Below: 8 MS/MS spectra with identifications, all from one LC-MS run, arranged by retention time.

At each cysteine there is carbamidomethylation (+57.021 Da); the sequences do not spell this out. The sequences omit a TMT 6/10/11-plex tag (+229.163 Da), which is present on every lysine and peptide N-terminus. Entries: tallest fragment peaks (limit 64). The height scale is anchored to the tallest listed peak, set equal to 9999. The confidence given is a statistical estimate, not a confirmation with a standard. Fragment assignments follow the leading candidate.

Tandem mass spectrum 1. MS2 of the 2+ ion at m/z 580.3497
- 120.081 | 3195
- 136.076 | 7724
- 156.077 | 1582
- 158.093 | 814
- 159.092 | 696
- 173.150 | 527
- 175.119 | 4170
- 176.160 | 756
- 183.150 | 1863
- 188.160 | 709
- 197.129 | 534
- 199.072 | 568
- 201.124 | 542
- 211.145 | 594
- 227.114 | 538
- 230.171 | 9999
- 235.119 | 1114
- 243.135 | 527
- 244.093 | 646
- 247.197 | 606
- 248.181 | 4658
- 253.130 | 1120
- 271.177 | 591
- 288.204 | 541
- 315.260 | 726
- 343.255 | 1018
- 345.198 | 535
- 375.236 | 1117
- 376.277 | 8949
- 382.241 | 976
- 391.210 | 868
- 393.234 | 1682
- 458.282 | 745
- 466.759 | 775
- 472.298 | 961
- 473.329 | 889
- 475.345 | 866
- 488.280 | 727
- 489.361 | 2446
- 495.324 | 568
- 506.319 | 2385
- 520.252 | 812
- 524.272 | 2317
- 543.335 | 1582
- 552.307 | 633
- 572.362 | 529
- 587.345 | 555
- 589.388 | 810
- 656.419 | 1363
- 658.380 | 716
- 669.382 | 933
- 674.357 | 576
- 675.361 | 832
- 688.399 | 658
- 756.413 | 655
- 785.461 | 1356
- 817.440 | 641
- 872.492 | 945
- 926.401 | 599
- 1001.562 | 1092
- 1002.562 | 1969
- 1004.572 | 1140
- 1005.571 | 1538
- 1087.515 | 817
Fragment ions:
y1 +R	175.119
y2 +L	288.204
y3 +S	375.236
y6 +ALE	688.399
y7 +E	817.440
b1 +L	343.255
b2 +E	472.298
b3 +A	543.335
b4 +L	656.419
b5 +E	785.461
b6 +S	872.492
y1-NH3	158.093
y2-NH3	271.177
a1	315.260
cleaved tag	230.171
Call: LEALESLR
Posterior probability: 0.99

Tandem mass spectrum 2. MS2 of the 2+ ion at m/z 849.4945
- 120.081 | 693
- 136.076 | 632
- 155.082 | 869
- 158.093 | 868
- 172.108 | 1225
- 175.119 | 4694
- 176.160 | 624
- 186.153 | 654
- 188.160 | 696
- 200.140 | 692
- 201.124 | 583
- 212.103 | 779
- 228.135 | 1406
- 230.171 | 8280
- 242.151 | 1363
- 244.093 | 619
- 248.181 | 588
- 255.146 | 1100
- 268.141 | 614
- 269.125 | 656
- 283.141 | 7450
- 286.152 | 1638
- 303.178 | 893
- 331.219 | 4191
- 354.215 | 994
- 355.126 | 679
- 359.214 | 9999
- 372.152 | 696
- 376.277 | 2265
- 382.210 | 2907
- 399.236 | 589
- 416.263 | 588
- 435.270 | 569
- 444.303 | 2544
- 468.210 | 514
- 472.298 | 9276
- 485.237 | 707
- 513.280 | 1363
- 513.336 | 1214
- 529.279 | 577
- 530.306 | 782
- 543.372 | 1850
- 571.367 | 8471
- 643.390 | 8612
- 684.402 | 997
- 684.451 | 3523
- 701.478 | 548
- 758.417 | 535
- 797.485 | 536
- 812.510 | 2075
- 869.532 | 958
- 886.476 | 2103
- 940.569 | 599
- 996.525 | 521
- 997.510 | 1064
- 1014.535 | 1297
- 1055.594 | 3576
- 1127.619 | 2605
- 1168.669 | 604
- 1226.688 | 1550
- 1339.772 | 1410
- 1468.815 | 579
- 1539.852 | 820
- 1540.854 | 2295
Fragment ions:
y1 +R	175.119
y2 +Q	303.178
y3 +L	416.263
y4 +N	530.306
y5 +I	643.390
y6 +D	758.417
y8 +GA	886.476
y9 +Q	1014.535
y10 +L	1127.619
y11 +V	1226.688
y12 +L	1339.772
b1 +E	359.214
b2 +L	472.298
b3 +V	571.367
b4 +L	684.451
b5 +Q	812.510
b6 +G	869.532
b7 +A	940.569
b8 +D	1055.594
y1-NH3	158.093
y2-NH3	286.152
y3-NH3	399.236
y4-NH3	513.280
y9-H2O	996.525
y9-NH3	997.510
a1	331.219
a2	444.303
a3	543.372
int. IN-CO	200.140
int. IN	228.135
int. LQ	242.151
int. GAD	244.093
int. QGAD	372.152
cleaved tag	230.171
Call: ELVLQGADINLQR
Posterior probability: 0.99

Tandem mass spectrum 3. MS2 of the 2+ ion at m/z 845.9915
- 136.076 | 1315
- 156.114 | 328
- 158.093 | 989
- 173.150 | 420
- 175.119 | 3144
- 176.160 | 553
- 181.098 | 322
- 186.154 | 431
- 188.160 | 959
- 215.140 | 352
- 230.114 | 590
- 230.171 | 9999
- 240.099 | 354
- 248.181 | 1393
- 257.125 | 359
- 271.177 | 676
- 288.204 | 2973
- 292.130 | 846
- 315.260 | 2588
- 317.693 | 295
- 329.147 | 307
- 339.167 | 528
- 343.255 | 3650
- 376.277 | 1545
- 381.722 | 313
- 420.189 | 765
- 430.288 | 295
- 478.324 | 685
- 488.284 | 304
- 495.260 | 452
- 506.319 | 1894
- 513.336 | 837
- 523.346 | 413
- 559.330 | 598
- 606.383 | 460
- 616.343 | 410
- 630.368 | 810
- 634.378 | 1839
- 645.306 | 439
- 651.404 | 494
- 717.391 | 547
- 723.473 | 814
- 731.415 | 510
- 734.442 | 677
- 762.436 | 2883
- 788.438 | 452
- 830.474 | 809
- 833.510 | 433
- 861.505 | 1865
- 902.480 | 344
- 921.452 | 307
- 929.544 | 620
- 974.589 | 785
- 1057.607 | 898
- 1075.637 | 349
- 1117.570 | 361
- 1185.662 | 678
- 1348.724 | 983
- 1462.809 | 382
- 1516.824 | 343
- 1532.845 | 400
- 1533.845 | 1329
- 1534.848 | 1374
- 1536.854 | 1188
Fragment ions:
y1 +R	175.119
y2 +L	288.204
y4 +AE	488.284
y5 +Q	616.343
y6 +T	717.391
y7 +L	830.474
y8 +V	929.544
y9 +Q	1057.607
y10 +Q	1185.662
y11 +Y	1348.724
b1 +L	343.255
b2 +Y	506.319
b3 +Q	634.378
b4 +Q	762.436
b5 +V	861.505
b6 +L	974.589
b7 +T	1075.637
y1-NH3	158.093
y2-NH3	271.177
a1	315.260
a2	478.324
a3	606.383
a4	734.442
a5	833.510
int. LT	215.140
int. TQ	230.114
int. QQ	257.125
int. YQ	292.130
int. QAE	329.147
int. YQQ	420.189
imm. Y	136.076
cleaved tag	230.171
Call: LYQQVLTQAELR
Posterior probability: 0.99

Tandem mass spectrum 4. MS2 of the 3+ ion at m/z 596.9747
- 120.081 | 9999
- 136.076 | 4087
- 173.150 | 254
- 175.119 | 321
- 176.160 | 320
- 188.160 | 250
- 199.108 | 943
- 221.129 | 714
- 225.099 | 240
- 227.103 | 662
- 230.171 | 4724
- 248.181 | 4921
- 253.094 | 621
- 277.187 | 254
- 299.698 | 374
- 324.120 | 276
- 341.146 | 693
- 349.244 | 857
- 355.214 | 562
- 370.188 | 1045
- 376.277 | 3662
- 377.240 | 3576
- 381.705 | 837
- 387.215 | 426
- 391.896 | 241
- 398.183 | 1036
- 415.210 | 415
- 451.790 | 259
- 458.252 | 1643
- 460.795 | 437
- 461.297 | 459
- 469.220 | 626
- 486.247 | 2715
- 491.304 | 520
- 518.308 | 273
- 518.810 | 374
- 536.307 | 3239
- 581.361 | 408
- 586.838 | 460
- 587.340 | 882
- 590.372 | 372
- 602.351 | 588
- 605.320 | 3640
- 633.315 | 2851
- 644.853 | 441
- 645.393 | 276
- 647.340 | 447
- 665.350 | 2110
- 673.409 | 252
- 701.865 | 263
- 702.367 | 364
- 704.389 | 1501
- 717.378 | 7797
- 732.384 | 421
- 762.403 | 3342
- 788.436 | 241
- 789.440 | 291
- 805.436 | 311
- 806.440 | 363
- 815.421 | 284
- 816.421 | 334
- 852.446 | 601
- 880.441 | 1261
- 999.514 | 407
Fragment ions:
y1 +K	376.277
y2 +C	536.307
y3 +E	665.350
y4 +P	762.403
y4^2	381.705
b1 +F	377.240
b3 +PQ	602.351
b4 +D	717.378
b5 +Y	880.441
y3-H2O	647.340
a1	349.244
a5	852.446
int. PE-CO	199.108
int. PE	227.103
int. PQD	341.146
imm. F	120.081
imm. Y	136.076
cleaved tag	230.171
Call: FPQDYFPECK
Posterior probability: 0.99

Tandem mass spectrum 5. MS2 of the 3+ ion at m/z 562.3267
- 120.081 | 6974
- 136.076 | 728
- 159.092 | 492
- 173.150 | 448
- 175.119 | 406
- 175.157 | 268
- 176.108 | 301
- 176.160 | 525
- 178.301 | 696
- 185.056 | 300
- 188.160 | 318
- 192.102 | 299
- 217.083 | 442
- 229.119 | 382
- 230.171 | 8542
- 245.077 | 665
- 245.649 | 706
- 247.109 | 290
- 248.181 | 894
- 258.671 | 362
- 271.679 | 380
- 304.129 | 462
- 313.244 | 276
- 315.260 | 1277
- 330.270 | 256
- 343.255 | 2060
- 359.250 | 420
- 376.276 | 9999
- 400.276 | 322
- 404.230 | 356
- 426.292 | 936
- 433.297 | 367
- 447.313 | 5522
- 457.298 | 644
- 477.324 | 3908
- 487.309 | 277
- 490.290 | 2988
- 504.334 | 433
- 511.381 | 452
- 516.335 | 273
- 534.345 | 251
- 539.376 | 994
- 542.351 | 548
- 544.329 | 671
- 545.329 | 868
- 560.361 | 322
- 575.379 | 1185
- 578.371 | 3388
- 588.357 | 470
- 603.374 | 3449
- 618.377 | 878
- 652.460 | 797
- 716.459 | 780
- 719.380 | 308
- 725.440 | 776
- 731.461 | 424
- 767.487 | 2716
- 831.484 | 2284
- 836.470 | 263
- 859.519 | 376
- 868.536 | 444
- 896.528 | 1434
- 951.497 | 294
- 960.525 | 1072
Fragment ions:
y1 +K	376.276
y2 +T	477.324
y3 +T	578.371
y4 +F	725.440
b1 +I	343.255
b2 +M[+15.9949]	490.290
b3 +L	603.374
b4 +L	716.459
b5 +D	831.484
b6 +E	960.525
y1-NH3	359.250
y3-H2O	560.361
y5-H2O	836.470
y6-H2O	951.497
b2-CH4SO	426.292
b3-CH4SO	539.376
b4-CH4SO	652.460
b5-CH4SO	767.487
b6-CH4SO	896.528
a1	315.260
a3	575.379
int. DE-CO	217.083
int. LD	229.119
int. DE	245.077
imm. F	120.081
cleaved tag	230.171
Call: IM[+15.9949]LLDEFTTK
Posterior probability: 0.99

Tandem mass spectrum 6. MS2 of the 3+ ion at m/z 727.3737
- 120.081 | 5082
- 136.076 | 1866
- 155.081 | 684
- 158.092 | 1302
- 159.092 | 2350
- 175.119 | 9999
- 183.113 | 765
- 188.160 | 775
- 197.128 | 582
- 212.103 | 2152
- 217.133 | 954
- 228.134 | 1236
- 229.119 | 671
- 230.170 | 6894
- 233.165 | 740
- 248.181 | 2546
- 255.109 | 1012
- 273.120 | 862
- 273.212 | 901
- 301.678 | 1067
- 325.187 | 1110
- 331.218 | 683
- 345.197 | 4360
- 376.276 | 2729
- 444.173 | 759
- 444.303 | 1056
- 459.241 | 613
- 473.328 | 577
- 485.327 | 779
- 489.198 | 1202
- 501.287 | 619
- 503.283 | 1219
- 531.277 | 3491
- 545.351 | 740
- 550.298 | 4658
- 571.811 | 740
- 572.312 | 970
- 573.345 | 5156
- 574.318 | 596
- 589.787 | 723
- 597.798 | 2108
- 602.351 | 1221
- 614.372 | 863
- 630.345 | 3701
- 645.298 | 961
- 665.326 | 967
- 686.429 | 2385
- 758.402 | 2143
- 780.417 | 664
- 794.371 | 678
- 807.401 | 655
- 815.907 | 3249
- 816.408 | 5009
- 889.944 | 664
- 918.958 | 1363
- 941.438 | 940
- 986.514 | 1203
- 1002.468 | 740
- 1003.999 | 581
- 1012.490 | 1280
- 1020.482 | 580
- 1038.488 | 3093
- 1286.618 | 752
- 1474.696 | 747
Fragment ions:
y1 +R	175.119
y4 +FID	550.298
y5 +D	665.326
y6 +E	794.371
y7 +F	941.438
y8 +P	1038.488
y9^2 +R	597.798
b1 +D	345.197
b2 +W	531.277
b3 +V	630.345
b4 +Q	758.402
b6 +LD	986.514
b7^2 +R	571.811
b11^2	815.907
y1-NH3	158.092
y2-NH3	273.120
y8-H2O	1020.482
y13-H2O^2	816.408
b11-NH3^2	807.401
a2	503.283
a3	602.351
int. VQ	228.134
int. LD	229.119
int. PFED	489.198
imm. F	120.081
imm. W	159.092
cleaved tag	230.170
b7^2 M+1	572.312
Call: DWVQLDRPFEDFIDR
Posterior probability: 0.99

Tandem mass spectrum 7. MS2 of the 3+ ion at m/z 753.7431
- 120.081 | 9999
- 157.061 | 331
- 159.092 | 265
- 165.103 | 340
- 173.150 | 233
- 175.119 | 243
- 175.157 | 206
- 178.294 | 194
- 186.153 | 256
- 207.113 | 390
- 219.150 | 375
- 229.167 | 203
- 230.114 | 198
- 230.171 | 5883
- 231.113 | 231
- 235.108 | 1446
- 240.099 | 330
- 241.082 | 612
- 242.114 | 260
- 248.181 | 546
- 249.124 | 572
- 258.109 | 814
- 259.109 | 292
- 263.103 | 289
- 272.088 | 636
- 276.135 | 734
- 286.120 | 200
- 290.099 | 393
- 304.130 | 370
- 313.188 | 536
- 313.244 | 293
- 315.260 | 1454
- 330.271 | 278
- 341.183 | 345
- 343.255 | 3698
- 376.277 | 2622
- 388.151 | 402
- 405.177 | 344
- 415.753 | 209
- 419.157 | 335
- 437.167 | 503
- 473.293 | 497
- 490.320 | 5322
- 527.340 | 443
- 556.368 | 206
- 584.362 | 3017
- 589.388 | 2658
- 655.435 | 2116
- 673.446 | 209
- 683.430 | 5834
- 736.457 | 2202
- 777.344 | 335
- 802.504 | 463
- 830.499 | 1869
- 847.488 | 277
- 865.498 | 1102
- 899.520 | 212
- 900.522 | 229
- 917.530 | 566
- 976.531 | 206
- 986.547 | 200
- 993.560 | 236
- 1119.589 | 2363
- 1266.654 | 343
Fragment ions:
y1 +K	376.277
y2 +N	490.320
y3 +V	589.388
y4 +F	736.457
y5 +E	865.498
y6 +Q	993.560
b1 +L	343.255
b3 +PS	527.340
b4 +G	584.362
b5 +V	683.430
b6 +F	830.499
b7 +S	917.530
b9 +SD	1119.589
b10 +F	1266.654
y2-NH3	473.293
y5-H2O	847.488
y6-NH3	976.531
b7-H2O	899.520
b8-H2O	986.547
a1	315.260
a4	556.368
a5	655.435
a6	802.504
int. FS-CO	207.113
int. QE-CO	230.114
int. FS	235.108
int. QE-H2O	240.099
int. PSG	242.114
int. QE	258.109
int. DF	263.103
int. SSD-H2O	272.088
int. FQ	276.135
int. SSD	290.099
int. PSGV	341.183
int. FQE	405.177
int. FSSD	437.167
imm. F	120.081
cleaved tag	230.171
b7-H2O M+1	900.522
Call: LPSGVFSSDFQEFVNK
Posterior probability: 0.99

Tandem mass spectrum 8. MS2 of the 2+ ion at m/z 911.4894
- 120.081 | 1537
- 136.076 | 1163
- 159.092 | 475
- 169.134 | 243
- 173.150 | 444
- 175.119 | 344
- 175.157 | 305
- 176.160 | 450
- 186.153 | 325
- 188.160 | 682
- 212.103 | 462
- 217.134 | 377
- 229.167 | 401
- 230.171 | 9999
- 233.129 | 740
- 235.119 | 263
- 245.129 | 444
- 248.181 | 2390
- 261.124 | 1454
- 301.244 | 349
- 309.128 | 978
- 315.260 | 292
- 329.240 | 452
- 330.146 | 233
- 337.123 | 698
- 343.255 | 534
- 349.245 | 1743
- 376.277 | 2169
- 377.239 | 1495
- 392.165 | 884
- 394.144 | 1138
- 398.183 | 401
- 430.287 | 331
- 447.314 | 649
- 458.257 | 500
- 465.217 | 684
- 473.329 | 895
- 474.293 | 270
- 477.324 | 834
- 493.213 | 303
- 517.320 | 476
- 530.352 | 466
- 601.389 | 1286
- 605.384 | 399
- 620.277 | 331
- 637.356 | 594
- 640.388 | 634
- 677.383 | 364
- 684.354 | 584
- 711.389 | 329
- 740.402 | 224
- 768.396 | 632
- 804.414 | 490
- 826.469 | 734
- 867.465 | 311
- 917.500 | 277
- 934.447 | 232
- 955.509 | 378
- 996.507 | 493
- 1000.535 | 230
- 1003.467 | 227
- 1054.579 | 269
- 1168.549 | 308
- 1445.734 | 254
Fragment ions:
y1 +K	376.277
y2 +T	477.324
y3 +Y	640.388
y4 +W	826.469
y5 +E	955.509
y6 +V	1054.579
y9 +PYM	1445.734
b1 +F	377.239
b2 +P	474.293
b3 +Y	637.356
b4 +M	768.396
b5 +V	867.465
b6 +E	996.507
a1	349.245
a4	740.402
int. PYM	392.165
int. PYMVE	620.277
imm. F	120.081
imm. Y	136.076
imm. W	159.092
cleaved tag	230.171
Call: FPYMVEWYTK
Posterior probability: 0.99

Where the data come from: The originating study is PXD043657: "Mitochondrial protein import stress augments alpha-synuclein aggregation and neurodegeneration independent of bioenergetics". The sample was prepared from Mus musculus. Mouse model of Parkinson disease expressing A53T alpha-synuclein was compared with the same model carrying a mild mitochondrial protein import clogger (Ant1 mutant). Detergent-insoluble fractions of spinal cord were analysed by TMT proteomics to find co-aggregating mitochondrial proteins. Triton X-100 insoluble spinal cord fraction, EasyPep trypsin/Lys-C digestion, TMT labelling, pooled, high-pH reversed-phase fractionation into 8 fractions, 135 min nanoLC gradient, Orbitrap Fusion Lumos, MS2 at 50k resolution. Experimental condition: material: spinal cord, Triton X-100 insoluble fraction; extract: 0.5% Triton X-100 insoluble fraction. Proteolysis: trypsin. Measurements were performed with Orbitrap Fusion Lumos as the instrument.